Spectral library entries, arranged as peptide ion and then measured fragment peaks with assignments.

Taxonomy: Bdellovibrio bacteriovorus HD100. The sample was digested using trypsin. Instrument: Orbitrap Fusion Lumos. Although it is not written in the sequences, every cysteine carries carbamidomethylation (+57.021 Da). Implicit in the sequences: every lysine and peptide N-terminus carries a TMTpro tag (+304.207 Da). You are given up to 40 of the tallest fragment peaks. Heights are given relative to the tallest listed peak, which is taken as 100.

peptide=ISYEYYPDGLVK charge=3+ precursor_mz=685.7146
136.075=64 = immonium Y
226.824=55
230.170=11
296.124=12
305.214=16 = cleaved tag
337.187=8
355.197=12
359.028=9
359.170=12
383.192=10 = PDGL internal
388.289=9
418.298=24 = b1
434.256=20
451.319=69 = y1
466.789=76 = y6(2+)
505.330=17 = b2
508.341=23
510.769=7
522.357=7
533.324=65
550.388=39 = y2
576.369=13
639.383=15
668.393=18 = b3
708.373=10
709.375=12
711.904=14
720.493=20 = y4
769.444=9 = a4
777.444=29
796.439=8
797.434=100 = b4
835.521=23 = y5
860.445=8
891.489=8
932.591=26
943.471=9
960.498=55 = b5
1020.529=11
1123.564=11 = b6
Estimated confidence: 99%

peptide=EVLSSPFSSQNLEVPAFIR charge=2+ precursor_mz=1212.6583
117.374=8
147.761=8
153.813=7
175.118=9 = y1
187.766=8
226.813=74
226.829=100
243.396=9
261.480=7
434.255=39 = b1
451.319=12
496.645=8
533.325=29 = b2
539.369=8
603.359=32 = y5
646.409=19 = b3
647.398=8
702.429=12 = y6
703.429=13
733.439=16 = b4
820.477=18 = b5
831.475=9 = y7
1028.590=8
1204.147=16 = p-NH3(2+)
1350.857=9
1604.853=10 = y14
1605.838=27
1692.862=11
1758.170=9
1779.904=24
1805.760=8
1892.992=14
2196.137=11
2268.170=21
2269.168=32
2270.200=19
2341.839=9
Estimated confidence: 99%